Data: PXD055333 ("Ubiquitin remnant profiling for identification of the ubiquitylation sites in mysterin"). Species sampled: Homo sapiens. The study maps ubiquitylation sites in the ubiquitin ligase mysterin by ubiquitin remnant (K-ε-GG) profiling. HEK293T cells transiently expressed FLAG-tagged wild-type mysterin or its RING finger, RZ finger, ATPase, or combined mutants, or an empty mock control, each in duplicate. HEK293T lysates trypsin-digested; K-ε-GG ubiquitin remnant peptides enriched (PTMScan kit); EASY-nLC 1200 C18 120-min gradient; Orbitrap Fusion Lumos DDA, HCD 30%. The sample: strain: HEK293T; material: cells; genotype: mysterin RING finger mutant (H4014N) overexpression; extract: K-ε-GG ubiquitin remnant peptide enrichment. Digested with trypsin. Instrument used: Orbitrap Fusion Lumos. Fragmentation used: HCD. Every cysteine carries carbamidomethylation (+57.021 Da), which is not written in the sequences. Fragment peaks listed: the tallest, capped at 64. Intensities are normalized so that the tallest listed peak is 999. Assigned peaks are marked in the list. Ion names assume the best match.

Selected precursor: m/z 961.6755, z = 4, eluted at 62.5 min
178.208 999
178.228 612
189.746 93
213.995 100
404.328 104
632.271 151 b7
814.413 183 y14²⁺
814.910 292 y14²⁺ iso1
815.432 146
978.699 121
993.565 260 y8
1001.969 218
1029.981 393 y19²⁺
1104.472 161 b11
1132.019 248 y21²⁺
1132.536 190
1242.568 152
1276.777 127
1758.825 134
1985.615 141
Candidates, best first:
1. QGSGSSQPM[Oxidation]EVQEGYGFGSGDDPYSSAEPHVSGVK[GG]R | 60%
Precursor neutral mass: 3842.673 Da